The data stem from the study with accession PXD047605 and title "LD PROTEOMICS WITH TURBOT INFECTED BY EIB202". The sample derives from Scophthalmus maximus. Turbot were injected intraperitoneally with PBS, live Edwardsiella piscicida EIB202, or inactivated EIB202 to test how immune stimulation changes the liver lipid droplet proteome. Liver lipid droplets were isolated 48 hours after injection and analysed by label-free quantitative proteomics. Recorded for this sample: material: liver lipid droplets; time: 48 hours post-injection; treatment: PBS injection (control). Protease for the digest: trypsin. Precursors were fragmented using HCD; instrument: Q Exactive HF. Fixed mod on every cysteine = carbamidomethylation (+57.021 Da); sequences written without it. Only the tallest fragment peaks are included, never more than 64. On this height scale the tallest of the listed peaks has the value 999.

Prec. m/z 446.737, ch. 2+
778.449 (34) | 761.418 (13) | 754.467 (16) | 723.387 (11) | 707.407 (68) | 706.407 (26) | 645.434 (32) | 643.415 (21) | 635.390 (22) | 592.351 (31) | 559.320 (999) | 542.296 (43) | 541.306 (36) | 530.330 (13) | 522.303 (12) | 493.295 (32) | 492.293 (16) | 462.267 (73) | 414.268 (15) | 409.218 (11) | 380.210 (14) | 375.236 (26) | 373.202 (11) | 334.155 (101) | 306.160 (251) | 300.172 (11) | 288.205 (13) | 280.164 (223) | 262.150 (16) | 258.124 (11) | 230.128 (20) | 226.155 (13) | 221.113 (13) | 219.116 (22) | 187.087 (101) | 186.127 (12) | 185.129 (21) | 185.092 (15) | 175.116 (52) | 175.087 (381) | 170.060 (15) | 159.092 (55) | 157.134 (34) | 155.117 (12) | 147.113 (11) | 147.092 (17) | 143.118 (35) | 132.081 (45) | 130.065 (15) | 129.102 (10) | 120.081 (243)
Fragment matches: 262.150 = y2 +SR, 375.236 = y3 +I, 462.267 = y4 +S, 559.320 = y5 +P, 280.164 = y5++, 373.202 = y6++ +W, 334.155 = b2 +FW, 541.306 = y5-H2O, 542.296 = y5-NH3, 306.160 = a2, 185.092 = int(PS), 120.081 = immonium F, 159.092 = immonium W
Matches:
  FWPSISR (prob. 0.99)
PTMs: none
Monoisotopic mass: 891.4603 Da
Explained intensity: 63%
Neutral mass: 891.459 Da
Order taken from the database: S6-R7